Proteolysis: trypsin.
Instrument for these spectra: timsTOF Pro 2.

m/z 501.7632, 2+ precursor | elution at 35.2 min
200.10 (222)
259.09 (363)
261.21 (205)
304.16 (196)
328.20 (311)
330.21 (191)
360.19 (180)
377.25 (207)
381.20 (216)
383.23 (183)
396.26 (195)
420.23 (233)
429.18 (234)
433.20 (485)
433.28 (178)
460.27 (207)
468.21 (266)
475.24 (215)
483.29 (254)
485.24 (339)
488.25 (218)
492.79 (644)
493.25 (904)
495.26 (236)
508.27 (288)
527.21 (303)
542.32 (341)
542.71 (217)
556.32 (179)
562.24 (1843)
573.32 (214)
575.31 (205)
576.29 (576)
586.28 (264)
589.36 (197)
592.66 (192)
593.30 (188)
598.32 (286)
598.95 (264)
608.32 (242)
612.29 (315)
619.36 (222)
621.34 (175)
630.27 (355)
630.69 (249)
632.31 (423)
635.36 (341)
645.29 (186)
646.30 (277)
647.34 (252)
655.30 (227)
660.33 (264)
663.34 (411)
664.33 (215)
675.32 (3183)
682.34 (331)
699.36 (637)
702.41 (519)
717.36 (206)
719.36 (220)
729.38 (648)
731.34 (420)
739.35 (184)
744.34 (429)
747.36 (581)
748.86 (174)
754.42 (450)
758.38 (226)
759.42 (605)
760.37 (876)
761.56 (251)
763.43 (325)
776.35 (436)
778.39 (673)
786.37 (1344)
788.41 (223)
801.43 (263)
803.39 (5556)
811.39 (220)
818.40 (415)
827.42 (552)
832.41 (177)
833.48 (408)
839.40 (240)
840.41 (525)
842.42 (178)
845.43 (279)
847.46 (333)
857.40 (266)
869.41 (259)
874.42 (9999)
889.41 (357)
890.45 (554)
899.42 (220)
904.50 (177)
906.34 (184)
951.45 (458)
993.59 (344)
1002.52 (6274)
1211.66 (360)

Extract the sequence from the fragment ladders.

Precursor at m/z 501.7632 and 2+, hence neutral mass 1001.512 Da.

y series (read from the C-terminus; start 19.018, water plus a proton):
y2 304.16: +285.14 = a gap consistent with E + R, or V + W
y3 433.20: +129.04 = E
y4 562.24: +129.04 = E
y5 675.32: +113.08 = L/I
y6 803.39: +128.07 = Q
y7 874.42: +71.03 = A
Going from the last y ion to the whole peptide (MH+): 128.10 = K

b series | from N-terminus | start H+ (1.007):
b? 328.20: +327.19 = an open gap
b? 699.36: +371.16 = an open gap
From the final b ion to the whole peptide (MH+ minus water): 285.15 = a gap consistent with E + R, or V + W

The steps fix KAQLEE<285.14>, where a mass stands for residues that they leave open. L stands for leucine or isoleucine, which have the same mass.

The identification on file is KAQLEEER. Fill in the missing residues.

285.14 = ER (calculated 285.144)
The peptide's calculated mass is 1001.514 Da.

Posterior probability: 0.99
Labelled peaks:
874.42 y7
803.39 y6
675.32 y5
562.24 y4
786.37 y6-17
493.25 parent-17(2+)
699.36 b6
433.20 y3
682.34 b6-17
328.20 b3
857.40 y7-17
811.39 b7-17
304.16 y2